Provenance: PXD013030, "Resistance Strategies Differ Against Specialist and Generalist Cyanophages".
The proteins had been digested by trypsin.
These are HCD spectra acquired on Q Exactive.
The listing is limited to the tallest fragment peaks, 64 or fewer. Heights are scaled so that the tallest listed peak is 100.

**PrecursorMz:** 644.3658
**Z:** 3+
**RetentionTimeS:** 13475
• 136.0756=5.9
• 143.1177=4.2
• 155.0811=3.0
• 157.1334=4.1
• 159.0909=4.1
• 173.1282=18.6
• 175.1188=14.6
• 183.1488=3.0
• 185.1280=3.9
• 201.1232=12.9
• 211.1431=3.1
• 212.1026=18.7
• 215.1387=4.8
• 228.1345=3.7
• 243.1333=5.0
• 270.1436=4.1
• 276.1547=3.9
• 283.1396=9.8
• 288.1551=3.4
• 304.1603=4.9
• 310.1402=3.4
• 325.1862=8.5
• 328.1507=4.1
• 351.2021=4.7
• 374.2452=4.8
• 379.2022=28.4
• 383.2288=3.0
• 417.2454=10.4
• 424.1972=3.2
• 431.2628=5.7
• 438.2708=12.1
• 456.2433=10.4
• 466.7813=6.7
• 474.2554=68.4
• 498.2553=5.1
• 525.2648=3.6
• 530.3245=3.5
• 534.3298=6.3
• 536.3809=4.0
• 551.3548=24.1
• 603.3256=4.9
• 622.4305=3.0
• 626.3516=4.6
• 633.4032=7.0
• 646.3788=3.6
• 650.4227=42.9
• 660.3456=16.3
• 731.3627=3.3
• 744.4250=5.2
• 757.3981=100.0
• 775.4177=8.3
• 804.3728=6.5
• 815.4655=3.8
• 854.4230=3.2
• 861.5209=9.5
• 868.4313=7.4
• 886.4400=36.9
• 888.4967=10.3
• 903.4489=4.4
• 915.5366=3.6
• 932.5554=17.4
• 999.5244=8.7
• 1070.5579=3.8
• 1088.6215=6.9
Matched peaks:
175.1188: y1 +R
304.1603: y2 +E
417.2454: y3 +L
603.3256: y4 +W
660.3456: y5 +G
757.3981: y6 +P
379.2022: y6^2
886.4400: y7 +E
999.5244: y8 +I
1070.5579: y9 +A
212.1026: b2 +NP
325.1862: b3 +L
438.2708: b4 +L
551.3548: b5 +L
650.4227: b6 +V
861.5209: b8 +PN
932.5554: b9 +A
868.4313: y7-H2O
534.3298: b5-NH3
915.5366: b9-NH3
622.4305: a6
155.0811: int. PG
157.1334: int. AI-CO
183.1488: int. PL-CO
185.1280: int. AI
211.1431: int. PL
215.1387: int. IE-CO
243.1333: int. IE
283.1396: int. PNA
525.2648: int. PNAIE
536.3809: int. PLLLV
159.0909: imm W
Peptide: NPLLLVPNAIEPGWLER
Match confidence: 99%
PTMs: none
Formula: C90H143N23O24
Calculated mass: 1930.0676 Da
Mass error: +4.1 ppm
Intensity explained: 64%
Bond coverage: 14 of 16
Neutral mass: 1930.076 Da
Residues the ladder does not order: N1-P2, P7-N8